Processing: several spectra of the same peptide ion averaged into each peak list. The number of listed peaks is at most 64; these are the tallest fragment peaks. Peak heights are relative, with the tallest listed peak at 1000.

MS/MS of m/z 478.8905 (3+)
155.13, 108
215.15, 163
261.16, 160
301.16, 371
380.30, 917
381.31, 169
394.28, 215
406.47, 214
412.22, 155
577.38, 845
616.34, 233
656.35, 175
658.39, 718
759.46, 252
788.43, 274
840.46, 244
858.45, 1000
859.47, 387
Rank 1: LEHYDEAIADMK (fairly confident)
Mods: none
Molecular formula: C62H95N15O22S
Monoisotopic mass: 1433.6497 Da
Intensity explained: 77%
Cleavages seen: 4 of 11
Peak assignments:
215.15 a2
261.16 y2-17
380.30 b3
381.31 b3 iso1
394.28 b6(2+)
577.38 y5
658.39 b5
759.46 y7-18 or a6
840.46 b7-18
858.45 b7
859.47 b7 iso1

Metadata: The biological material was derived from Zea mays. The fragmentation method was HCD. The fragment scans are low resolution (about ±0.5 m/z).